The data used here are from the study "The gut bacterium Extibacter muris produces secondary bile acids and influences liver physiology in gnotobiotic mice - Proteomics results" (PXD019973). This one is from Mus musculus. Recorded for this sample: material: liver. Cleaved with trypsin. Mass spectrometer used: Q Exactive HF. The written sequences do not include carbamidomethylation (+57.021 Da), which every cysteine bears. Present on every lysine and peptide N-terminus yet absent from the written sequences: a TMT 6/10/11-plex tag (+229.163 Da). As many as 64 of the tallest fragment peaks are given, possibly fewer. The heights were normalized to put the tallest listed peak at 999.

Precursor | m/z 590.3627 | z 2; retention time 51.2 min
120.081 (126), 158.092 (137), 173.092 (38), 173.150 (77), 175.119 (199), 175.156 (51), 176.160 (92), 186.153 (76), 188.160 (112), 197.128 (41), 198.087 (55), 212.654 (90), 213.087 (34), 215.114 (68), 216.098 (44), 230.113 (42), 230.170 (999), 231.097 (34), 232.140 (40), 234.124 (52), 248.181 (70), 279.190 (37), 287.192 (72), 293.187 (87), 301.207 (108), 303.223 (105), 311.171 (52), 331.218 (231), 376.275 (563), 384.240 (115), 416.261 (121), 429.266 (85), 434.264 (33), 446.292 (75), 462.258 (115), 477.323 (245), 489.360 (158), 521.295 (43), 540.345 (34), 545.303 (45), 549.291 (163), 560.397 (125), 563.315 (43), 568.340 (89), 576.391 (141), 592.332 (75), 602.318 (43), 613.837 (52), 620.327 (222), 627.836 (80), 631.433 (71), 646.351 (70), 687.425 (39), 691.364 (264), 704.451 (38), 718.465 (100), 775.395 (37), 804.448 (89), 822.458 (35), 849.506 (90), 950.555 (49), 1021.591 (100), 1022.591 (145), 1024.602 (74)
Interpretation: TMSAALK - confident, 99%
PTMs: only the fixed ones | Formula: C46[13C]8H96N10[15N]2O14S | Calculated mass: 1178.7099 Da | Precursor mass error: +0.8 ppm | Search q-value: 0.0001 | Measured neutral mass: 1178.711 Da
Identified fragments: [(230.170, "cleaved tag"), (376.275, "y1"), (691.364, "b5"), (331.218, "b1"), (620.327, "b4"), (549.291, "b3"), (489.360, "y2"), (560.397, "y3"), (462.258, "b2"), (303.223, "a1"), (718.465, "y5"), (849.506, "y6"), (804.448, "b6"), (592.332, "a4"), (631.433, "y4"), (602.318, "b4-H2O"), (521.295, "a3"), (230.113, "SAA internal"), (434.264, "a2")]